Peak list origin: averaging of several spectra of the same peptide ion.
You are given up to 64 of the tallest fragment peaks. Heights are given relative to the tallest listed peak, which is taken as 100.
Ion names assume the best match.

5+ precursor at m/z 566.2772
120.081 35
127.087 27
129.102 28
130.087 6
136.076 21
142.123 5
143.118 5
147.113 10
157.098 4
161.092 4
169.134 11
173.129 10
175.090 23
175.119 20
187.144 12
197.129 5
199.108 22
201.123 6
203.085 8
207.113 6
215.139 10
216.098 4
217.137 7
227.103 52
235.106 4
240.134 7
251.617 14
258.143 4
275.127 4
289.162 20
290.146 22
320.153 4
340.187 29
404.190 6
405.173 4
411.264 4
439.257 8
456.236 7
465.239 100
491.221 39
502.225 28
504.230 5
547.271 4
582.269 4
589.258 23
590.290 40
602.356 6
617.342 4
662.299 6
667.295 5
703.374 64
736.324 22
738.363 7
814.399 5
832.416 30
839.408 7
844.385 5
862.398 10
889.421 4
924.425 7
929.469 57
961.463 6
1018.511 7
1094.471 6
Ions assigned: 175.119 -> y1, 290.146 -> y2, 405.173 -> y3, 502.225 -> y4, 251.617 -> y4^2, 589.258 -> y5, 736.324 -> y6, 1094.471 -> y10, 216.098 -> a2, 120.081 -> imm(F), 136.076 -> imm(Y)
Proposed peptide: ENLTYKPERLTMEKGDSVFSPDDR, probability 0.90
PTMs: none
Chemical formula: C121H191N33O43S
Monoisotopic mass: 2826.3494 Da
Matched intensity: 20%
Protein match: Argininosuccinate synthase (argG, P0A6E4)
Stretches of unproven order: E1-K14, G15-V18

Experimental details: Organism: Escherichia coli. How were the ions fragmented? By HCD.